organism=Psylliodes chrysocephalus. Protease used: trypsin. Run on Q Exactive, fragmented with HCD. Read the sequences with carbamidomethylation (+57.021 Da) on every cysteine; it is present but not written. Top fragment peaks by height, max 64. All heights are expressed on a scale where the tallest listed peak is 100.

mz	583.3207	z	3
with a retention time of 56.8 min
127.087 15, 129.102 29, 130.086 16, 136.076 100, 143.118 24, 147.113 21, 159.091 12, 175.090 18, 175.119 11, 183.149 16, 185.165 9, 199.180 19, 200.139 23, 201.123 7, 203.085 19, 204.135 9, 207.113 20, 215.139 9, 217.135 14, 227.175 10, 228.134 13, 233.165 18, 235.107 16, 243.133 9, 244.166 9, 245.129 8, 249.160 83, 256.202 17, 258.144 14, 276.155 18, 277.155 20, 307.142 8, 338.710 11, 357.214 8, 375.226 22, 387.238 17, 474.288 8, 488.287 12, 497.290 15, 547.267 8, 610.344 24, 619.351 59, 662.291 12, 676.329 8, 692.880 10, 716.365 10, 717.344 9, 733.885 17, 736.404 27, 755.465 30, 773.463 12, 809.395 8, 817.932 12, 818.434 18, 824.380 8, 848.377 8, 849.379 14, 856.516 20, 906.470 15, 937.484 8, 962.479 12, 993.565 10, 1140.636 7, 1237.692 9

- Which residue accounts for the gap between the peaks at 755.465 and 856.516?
  The observed gap, 101.051, agrees with the residue mass of threonine (T), 101.048.

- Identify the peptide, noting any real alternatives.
  IYSFPFHTPALVVEK
Estimated confidence: near certain, 99%

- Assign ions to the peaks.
  129.102 → y1-H2O
130.086 → y1-NH3
136.076 → imm. Y
147.113 → y1
207.113 → int. SF-CO
217.135 → int. FP-CO
235.107 → int. SF
245.129 → int. FP
249.160 → a2
258.144 → y2-H2O
276.155 → y2
277.155 → b2
357.214 → y3-H2O
375.226 → y3
474.288 → y4
488.287 → y9-H2O^2
497.290 → y9^2
610.344 → y11-H2O^2
619.351 → y11^2
692.880 → y12^2
736.404 → y13^2
755.465 → y7
817.932 → y14^2
818.434 → y14^2 M+1
856.516 → y8
993.565 → y9
1140.636 → y10
1237.692 → y11

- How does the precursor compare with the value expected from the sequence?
  Taking 583.3188 as the calculated m/z, the error equals +3.3 ppm.

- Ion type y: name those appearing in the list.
  y1, y2, y3, y4, y7, y8, y9, y10, y11, y12, y13 and y14.

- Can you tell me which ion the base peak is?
  m/z 136.076 is due to imm. Y, that is, the immonium ion of tyrosine.